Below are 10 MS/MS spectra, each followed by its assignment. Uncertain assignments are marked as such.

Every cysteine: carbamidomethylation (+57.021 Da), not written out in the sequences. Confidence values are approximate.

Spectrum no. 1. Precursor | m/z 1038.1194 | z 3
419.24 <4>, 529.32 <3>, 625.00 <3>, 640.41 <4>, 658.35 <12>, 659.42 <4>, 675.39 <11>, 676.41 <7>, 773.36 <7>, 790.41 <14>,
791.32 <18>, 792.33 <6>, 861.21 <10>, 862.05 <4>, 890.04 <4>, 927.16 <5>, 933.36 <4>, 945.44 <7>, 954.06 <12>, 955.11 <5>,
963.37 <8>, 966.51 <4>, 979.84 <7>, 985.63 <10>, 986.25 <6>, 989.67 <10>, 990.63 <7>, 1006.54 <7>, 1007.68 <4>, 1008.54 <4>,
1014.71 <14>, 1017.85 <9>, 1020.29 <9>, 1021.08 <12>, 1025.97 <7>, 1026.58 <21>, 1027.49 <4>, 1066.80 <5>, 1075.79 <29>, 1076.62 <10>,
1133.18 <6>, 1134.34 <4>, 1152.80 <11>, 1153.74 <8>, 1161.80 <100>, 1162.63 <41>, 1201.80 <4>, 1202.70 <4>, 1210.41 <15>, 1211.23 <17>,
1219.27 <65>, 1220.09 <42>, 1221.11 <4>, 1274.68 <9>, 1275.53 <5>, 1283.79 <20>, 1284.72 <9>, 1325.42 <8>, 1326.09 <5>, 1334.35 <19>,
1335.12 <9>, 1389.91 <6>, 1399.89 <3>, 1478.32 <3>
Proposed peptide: ASGTETEN[Deamidated]GDATAGENKTENKTDDQQGQSK
Confidence in the match: 0.98
Error: +0.5 ppm
Bonds covered: 14 of 29
Protein's organism: Magallana gigas
Precursor neutral mass: 3111.336 Da
Matched peaks: y4 at 419.24, y6 at 675.39, y7 at 790.41, y9 at 1006.54, y11²⁺ at 625.00, y15²⁺ at 861.21, y17²⁺ at 954.06, y20²⁺ at 1075.79, y21²⁺ at 1133.18, y22²⁺ at 1161.80, y23²⁺ at 1219.27, y25²⁺ at 1334.35, y28³⁺ at 985.63, y29³⁺ at 1014.71, b8 at 791.32, b10 at 963.37, y6-NH3 or b7-H2O at 658.35, y18²⁺ or b29³⁺ at 989.67, b25-H2O²⁺ or y24-H2O²⁺ at 1274.68, y24²⁺ or b25²⁺ at 1283.79, b8 iso1 at 792.33, y9 iso1 at 1007.68

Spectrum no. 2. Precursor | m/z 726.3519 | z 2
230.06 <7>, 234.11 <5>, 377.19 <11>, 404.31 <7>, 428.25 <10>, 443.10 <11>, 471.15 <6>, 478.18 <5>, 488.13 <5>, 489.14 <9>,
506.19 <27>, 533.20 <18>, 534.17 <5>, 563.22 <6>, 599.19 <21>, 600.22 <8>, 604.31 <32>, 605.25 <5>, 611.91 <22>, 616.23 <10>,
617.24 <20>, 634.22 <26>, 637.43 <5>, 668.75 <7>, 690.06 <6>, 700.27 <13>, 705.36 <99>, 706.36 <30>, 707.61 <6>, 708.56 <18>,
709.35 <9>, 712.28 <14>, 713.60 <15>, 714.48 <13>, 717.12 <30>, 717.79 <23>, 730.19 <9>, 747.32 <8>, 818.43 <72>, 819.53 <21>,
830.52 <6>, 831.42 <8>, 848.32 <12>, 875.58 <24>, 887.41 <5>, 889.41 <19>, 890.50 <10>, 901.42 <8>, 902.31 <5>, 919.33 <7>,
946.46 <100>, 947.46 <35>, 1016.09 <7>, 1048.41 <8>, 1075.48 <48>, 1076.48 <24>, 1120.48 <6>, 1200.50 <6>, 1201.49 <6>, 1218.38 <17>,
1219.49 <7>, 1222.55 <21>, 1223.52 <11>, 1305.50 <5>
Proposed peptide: NN[Deamidated]FEGAITAEAVSK
Confidence in the match: 0.55
Also possible: N[Deamidated]NFEGAITAEAVSK, probability 0.40
Too few site-determining ions to place the modification firmly.
Precursor neutral mass: 1450.689 Da
Matched peaks for the first candidate: y2 at 234.11, y4 at 404.31, y5 at 533.20, y6 at 604.31, y7 at 705.36, y8 at 818.43, y9 at 889.41, y10 at 946.46, y11 at 1075.48, y12 at 1222.55, y12²⁺ at 611.91, b2 at 230.06, b3 at 377.19, b4 at 506.19, b5 at 563.22, b6 at 634.22, b7 at 747.32, b8 at 848.32, b9 at 919.33, b10 at 1048.41, b12 at 1218.38, b13 at 1305.50, b4-H2O at 488.13, b4-NH3 at 489.14, b6-H2O at 616.23, b6-NH3 at 617.24, b7-NH3 at 730.19, b9-H2O at 901.42, b12-H2O at 1200.50, a4 at 478.18, parent-H2O²⁺ at 717.12, y5 iso1 at 534.17, y6 iso1 at 605.25, y7 iso1 at 706.36, y8 iso1 at 819.53, y9 iso1 at 890.50, y10 iso1 at 947.46, y11 iso1 at 1076.48, b12 iso1 at 1219.49, y12 iso1 at 1223.52

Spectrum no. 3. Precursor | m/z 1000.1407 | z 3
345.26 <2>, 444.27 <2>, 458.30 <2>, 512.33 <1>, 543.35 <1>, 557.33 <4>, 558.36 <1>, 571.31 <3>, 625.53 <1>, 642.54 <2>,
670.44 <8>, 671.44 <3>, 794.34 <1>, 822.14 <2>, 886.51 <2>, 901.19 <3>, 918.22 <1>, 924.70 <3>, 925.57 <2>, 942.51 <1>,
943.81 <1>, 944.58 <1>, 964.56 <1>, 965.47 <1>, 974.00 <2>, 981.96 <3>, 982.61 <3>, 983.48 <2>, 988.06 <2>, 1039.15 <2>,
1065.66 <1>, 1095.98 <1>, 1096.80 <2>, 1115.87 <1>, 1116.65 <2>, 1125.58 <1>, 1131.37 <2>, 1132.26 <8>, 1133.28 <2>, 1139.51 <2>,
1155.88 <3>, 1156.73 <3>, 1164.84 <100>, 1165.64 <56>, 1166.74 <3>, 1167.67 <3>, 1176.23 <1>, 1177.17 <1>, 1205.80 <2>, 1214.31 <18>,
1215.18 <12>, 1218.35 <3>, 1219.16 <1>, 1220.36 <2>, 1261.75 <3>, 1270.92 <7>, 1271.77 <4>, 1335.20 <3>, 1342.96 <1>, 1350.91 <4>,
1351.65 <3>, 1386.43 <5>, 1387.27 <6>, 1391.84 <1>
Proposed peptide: LIACLVPTQDEDVHCN[Deamidated]AAQSLCDIVR
Confidence in the match: 0.45
Also possible: LIACLVPTQDEDVHCNAAQ[Deamidated]SLCDIVR, probability 0.15; LIACLVPTQ[Deamidated]DEDVHCNAAQSLCDIVR, probability 0.15
Too few site-determining ions to place the modification firmly.
Precursor neutral mass: 2997.400 Da
Matched peaks for the first candidate: y19²⁺ at 1116.65, y20²⁺ at 1164.84, y21²⁺ at 1214.31, y23³⁺ at 901.19, b5 at 571.31, b6 at 670.44, b6 iso1 at 671.44

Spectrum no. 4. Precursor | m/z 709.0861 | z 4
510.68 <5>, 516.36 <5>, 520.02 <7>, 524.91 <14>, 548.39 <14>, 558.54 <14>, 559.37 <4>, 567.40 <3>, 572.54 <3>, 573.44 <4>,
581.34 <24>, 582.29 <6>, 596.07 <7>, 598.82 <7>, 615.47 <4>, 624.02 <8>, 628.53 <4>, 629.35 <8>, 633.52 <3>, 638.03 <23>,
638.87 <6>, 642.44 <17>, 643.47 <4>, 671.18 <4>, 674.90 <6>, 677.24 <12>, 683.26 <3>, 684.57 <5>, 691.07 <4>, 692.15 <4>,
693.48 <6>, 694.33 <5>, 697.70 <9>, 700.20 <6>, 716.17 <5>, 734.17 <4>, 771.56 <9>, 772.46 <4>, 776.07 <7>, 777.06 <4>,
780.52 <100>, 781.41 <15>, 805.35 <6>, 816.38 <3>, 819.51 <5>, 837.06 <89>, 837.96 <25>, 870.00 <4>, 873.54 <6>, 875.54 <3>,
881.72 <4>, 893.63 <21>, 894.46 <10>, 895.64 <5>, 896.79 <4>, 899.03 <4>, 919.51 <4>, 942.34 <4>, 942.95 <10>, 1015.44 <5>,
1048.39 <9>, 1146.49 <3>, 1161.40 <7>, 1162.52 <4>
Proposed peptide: KIDN[Deamidated]DFANELIEFSTGYEHGEYIK
Confidence in the match: 0.75
Also possible: KIDNDFAN[Deamidated]ELIEFSTGYEHGEYIK, probability 0.15
Too few site-determining ions to place the modification firmly.
Precursor neutral mass: 2832.315 Da
Matched peaks for the first candidate: y7 at 875.54, y9²⁺ at 548.39, y11²⁺ at 642.44, y13²⁺ at 780.52, y14²⁺ at 837.06, y14³⁺ at 558.54, y15²⁺ at 893.63, y17³⁺ at 677.24, b7 at 805.35, b8 at 919.51, b9 at 1048.39, b9²⁺ at 524.91, b10 at 1161.40, b10²⁺ at 581.34, b11²⁺ at 638.03, y13-H2O²⁺ at 771.56, b10 iso1 at 1162.52

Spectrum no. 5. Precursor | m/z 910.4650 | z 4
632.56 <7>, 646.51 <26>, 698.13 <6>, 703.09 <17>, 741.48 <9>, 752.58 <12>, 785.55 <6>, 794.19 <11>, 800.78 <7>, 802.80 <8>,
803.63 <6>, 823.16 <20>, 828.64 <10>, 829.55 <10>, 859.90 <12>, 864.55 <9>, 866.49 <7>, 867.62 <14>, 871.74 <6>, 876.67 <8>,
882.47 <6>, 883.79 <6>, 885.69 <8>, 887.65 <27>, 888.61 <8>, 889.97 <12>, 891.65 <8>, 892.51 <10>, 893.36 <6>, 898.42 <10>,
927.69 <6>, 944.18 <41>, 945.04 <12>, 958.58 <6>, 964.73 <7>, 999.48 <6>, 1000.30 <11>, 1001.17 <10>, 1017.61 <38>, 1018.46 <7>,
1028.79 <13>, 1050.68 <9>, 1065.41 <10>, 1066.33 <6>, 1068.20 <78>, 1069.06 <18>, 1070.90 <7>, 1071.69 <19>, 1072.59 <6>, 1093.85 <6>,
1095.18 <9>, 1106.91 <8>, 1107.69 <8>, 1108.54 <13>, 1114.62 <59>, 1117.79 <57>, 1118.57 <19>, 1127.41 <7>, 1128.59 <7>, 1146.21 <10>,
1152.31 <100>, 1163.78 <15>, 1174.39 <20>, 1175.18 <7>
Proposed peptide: ALLEQSSHPTNLLVTFLEYSSIVMQDTKDETK as its M+1 isotope
Confidence in the match: 0.98
Bonds covered: 11 of 31
Precursor neutral mass: 3637.831 Da (M+1 peak)
Matched peaks: y13²⁺ at 741.48, y15²⁺ at 887.65, y16²⁺ at 944.18, y17²⁺ at 1017.61, y18²⁺ at 1068.20, y19²⁺ at 1117.79, y20²⁺ at 1174.39, y27³⁺ at 1028.79, y29³⁺ at 1114.62, y30³⁺ at 1152.31, b8 at 866.49, b12²⁺ at 646.51, b13²⁺ at 703.09, b14²⁺ at 752.58, b16²⁺ at 876.67, b16-H2O²⁺ at 867.62

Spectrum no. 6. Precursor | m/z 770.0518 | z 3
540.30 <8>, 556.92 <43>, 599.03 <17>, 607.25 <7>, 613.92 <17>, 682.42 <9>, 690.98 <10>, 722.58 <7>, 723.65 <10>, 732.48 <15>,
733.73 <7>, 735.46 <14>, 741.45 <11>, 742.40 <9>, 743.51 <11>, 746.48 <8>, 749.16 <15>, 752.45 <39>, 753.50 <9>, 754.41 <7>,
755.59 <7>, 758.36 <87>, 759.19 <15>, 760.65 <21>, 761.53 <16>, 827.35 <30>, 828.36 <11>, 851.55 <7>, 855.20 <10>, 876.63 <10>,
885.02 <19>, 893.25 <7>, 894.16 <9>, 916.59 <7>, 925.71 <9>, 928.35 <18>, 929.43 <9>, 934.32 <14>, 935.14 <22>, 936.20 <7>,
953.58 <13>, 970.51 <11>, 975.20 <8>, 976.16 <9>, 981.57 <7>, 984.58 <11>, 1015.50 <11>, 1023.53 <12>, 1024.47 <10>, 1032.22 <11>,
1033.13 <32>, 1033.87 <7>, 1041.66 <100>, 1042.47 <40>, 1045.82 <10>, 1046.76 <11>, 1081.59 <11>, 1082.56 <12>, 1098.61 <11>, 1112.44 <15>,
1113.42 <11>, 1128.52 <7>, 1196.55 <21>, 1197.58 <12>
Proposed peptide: IIDVVKN[Deamidated]GIENPSTGYEMEAK
Confidence in the match: 0.95
Error: +1.4 ppm
Bonds covered: 12 of 20
Precursor neutral mass: 2307.134 Da
Matched peaks: y5 at 607.25, y7 at 827.35, y8 at 928.35, y9 at 1015.50, y10 at 1112.44, y10²⁺ at 556.92, y11²⁺ at 613.92, y16²⁺ at 885.02, y17²⁺ at 934.32, y19²⁺ at 1041.66, b5 at 540.30, b9 at 953.58, b10 at 1082.56, b11 at 1196.55, b11²⁺ at 599.03, b13²⁺ at 690.98, b14²⁺ at 741.45, b16²⁺ at 851.55, b18²⁺ at 981.57, b20²⁺ at 1081.59, b14-H2O²⁺ or y20³⁺ at 732.48, y7 iso1 at 828.36, y8 iso1 at 929.43, y10 iso1 at 1113.42, b11 iso1 at 1197.58

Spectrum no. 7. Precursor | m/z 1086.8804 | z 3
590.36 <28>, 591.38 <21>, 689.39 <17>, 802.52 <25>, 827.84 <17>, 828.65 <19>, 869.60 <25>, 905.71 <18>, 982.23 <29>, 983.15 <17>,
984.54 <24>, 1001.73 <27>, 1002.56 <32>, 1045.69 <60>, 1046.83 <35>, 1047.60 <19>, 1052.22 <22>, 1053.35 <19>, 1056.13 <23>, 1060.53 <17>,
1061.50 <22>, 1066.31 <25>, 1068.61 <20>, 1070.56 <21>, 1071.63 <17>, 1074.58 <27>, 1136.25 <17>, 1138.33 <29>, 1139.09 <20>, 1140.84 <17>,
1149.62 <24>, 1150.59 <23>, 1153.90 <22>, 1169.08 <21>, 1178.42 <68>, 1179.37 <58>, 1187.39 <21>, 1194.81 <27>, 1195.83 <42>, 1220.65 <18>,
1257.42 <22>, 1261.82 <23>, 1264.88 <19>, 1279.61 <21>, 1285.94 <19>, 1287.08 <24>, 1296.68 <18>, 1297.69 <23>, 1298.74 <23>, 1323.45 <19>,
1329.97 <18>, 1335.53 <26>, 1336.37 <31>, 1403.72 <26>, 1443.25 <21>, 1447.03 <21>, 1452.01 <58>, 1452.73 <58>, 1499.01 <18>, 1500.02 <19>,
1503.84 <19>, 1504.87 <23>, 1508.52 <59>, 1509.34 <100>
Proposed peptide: NLNSHLEMQETPFLTGPSLAYADCVLLPK
Confidence in the match: 0.45
Precursor neutral mass: 3257.619 Da
Matched peaks: y10 at 1149.62, y14 at 1503.84, b11 at 1297.69, b14²⁺ at 827.84, b26²⁺ at 1452.01, b27²⁺ at 1508.52, y9-H2O at 1060.53, y9-NH3 at 1061.50, b11-H2O at 1279.61, b15-H2O²⁺ at 869.60, b11 iso1 at 1298.74

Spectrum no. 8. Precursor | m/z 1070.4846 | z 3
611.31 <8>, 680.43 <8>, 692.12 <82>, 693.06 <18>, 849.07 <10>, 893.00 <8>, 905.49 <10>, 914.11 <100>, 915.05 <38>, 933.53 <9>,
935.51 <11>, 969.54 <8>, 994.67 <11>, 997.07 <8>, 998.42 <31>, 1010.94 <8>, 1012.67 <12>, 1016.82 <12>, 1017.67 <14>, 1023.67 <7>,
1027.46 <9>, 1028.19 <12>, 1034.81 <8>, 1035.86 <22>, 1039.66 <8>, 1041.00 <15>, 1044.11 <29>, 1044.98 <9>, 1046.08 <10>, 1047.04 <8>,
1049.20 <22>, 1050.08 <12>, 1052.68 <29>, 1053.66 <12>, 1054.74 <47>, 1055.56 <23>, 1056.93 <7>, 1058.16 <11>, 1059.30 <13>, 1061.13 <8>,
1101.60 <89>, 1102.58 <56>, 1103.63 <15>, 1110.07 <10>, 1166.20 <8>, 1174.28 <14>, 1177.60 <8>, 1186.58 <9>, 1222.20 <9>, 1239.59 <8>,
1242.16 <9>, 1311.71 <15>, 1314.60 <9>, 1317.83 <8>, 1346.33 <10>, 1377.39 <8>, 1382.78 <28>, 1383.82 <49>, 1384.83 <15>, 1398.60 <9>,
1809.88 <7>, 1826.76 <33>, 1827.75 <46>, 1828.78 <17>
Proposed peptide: TGGSSNADDEDQYGDSN[Deamidated]IPAIPAQDLTDTIK
Confidence in the match: 0.35
Also possible: TGGSSN[Deamidated]ADDEDQYGDSNIPAIPAQDLTDTIK, probability 0.20; TGGSSNADDEDQYGDSNIPAIPAQDLTDTIK as its M+1 isotope, probability 0.10; TGGSSNADDEDQ[Deamidated]YGDSNIPAIPAQDLTDTIK, probability 0.05
Precursor neutral mass: 3208.432 Da
Matched peaks for the first candidate: y8 at 933.53, y10 at 1101.60, y13 at 1382.78, y13²⁺ at 692.12, y18²⁺ at 935.51, b11 at 1049.20, b12 at 1177.60, b18 at 1827.75, b18²⁺ at 914.11, b20²⁺ at 998.42, b21²⁺ at 1054.74, b18-H2O at 1809.88, b18-H2O²⁺ at 905.49, b21-H2O²⁺ at 1046.08, b11 iso1 at 1050.08, y10 iso1 at 1102.58, b18 iso1 at 1828.78

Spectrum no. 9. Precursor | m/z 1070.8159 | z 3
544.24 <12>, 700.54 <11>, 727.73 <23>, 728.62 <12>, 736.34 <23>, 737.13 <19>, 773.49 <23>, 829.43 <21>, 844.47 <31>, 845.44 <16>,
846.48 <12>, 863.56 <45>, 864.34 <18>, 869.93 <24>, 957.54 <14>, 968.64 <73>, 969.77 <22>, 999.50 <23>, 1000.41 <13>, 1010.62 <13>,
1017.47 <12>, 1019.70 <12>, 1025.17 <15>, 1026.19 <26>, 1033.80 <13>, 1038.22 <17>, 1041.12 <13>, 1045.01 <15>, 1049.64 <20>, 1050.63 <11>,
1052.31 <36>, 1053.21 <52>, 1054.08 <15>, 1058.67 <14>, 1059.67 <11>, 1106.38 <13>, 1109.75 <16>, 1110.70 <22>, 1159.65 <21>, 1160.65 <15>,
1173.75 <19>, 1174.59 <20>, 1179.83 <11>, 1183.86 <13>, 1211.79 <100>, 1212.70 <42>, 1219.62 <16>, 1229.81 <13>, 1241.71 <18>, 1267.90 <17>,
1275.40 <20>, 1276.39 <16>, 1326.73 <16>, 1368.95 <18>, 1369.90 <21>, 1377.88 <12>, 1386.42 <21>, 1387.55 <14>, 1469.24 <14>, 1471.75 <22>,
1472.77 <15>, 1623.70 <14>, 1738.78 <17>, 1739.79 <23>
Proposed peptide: LDREWEGLCTYEADPSN[Deamidated]TDIANDAANIR
Confidence in the match: 0.80
Precursor neutral mass: 3209.426 Da
Matched peaks: y5 at 544.24, y7 at 773.49, y8 at 844.47, y9 at 957.54, y11 at 1173.75, y20²⁺ at 1106.38, b6 at 829.43, b8 at 999.50, b9 at 1159.65, b13 at 1623.70, b14 at 1738.78, b14²⁺ at 869.93, b17²⁺ at 1019.70, b21²⁺ at 1219.62, b24²⁺ at 1369.90, b17-H2O²⁺ at 1010.62, y8 iso1 at 845.44, b8 iso1 at 1000.41, b9 iso1 at 1160.65

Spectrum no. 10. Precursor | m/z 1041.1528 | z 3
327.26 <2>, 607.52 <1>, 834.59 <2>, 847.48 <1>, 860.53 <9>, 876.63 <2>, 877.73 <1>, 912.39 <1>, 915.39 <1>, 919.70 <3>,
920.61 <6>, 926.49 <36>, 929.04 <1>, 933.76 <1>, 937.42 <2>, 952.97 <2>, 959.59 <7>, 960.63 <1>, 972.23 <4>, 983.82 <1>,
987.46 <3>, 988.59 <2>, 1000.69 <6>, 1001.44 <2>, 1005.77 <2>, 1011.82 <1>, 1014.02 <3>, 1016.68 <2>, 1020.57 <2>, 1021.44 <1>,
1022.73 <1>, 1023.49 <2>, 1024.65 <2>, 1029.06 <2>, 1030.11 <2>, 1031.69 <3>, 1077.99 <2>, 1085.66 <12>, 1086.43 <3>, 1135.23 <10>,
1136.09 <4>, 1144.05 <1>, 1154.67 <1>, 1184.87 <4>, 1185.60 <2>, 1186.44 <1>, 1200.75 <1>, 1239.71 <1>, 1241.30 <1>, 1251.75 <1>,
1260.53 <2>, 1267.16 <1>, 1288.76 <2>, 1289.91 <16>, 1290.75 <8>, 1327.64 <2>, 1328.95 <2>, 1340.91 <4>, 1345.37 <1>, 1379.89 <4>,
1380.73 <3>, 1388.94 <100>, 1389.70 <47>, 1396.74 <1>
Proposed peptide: SGTVPTPLVVGLGSACEVAMQEM[Oxidation]EYDHAR as its M+1 isotope
Confidence in the match: 0.60
Also possible: SGTVPTPLVVGLGSACEVAM[Oxidation]QEMEYDHAR as its M+1 isotope, probability 0.15; SGTVPTPLVVGLGSACEVAMQ[Deamidated]EM[Oxidation]EYDHAR, probability 0.10
Protein's organism: Magallana gigas
Precursor neutral mass: 3120.437 Da (M+1 peak)
Matched peaks for the first candidate: y16²⁺ at 972.23, y17²⁺ at 1000.69, y19²⁺ at 1085.66, y20²⁺ at 1135.23, y21²⁺ at 1184.87, y23²⁺ at 1289.91, y23³⁺ at 860.53, y25²⁺ at 1388.94, y25³⁺ at 926.49, b4-H2O at 327.26

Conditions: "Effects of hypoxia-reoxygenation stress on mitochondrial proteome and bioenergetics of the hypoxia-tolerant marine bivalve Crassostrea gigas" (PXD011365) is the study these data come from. Sample organism: Magallana gigas. The study asks how hypoxia-reoxygenation stress changes mitochondrial function and the mitochondrial proteome and phosphoproteome of the hypoxia-tolerant Pacific oyster. Gill mitochondria from oysters exposed to normoxia (control), 24 h hypoxia, or hypoxia followed by 1 h reoxygenation were analysed. Total mitochondrial proteome (n=3 per condition) and phosphoprotein-enriched fractions (n=5 per condition) were measured. Proteolysis was carried out with trypsin. Low-resolution MS/MS; allow 0.5 m/z on fragment masses.